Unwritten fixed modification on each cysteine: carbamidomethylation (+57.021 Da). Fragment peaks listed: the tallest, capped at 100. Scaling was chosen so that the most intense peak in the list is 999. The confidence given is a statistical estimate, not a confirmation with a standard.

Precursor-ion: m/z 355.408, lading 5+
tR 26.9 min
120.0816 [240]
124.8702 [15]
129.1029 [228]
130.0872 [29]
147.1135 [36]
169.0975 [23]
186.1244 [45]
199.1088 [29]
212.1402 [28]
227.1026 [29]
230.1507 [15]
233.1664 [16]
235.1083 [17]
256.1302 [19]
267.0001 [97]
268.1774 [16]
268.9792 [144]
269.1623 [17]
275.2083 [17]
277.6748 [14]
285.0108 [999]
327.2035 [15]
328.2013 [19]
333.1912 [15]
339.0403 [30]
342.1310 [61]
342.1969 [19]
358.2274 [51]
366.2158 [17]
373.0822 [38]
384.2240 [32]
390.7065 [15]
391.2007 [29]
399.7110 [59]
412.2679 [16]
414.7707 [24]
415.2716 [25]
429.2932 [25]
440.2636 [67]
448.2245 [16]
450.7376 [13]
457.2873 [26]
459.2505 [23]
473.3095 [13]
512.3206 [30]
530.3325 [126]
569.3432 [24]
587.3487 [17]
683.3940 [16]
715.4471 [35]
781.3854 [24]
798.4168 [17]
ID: KRTAPEDFLGKGPTKK
How sure: 99%
Close rivals: n/a
Mods: none
Intensity explained: 44%
Bonds covered: 10 of 15
Source protein: THO complex subunit 1 (THOC1, Q96FV9)
Position in protein: 415-430
Observed mass: 1772.004 Da
Residues whose order the peaks leave open: K1-A4, G10-K11, P13-T14
Annotated peaks:
| m/z | ion |
|---|---|
| 120.0816 | imm. F |
| 129.1029 | y1-H2O |
| 130.0872 | y1-NH3 |
| 147.1135 | y1 |
| 256.1302 | internal GPT |
| 268.1774 | b2-NH3 |
| 269.1623 | b5-NH3²⁺ |
| 275.2083 | y2 |
| 277.6748 | b5²⁺ |
| 327.2035 | internal PTK |
| 333.1912 | b6-H2O²⁺ |
| 342.1310 | internal PED |
| 342.1969 | b6²⁺ |
| 358.2274 | y7²⁺ |
| 384.2240 | internal KGPT |
| 390.7065 | b7-H2O²⁺ |
| 391.2007 | b7-NH3²⁺ |
| 399.7110 | b7²⁺ |
| 414.7707 | y8²⁺ |
| 415.2716 | y8²⁺ iso1 |
| 429.2932 | a4 |
| 440.2636 | b4-NH3 |
| 457.2873 | b4 |
| 473.3095 | y4 |
| 512.3206 | y5-H2O |
| 530.3325 | y5 |
| 683.3940 | b6 |
| 715.4471 | y7 |
| 781.3854 | b7-NH3 |
| 798.4168 | b7 |

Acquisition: Sample origin: Homo sapiens. Cleavage enzyme: trypsin. The technique used to fragment the peptides was HCD.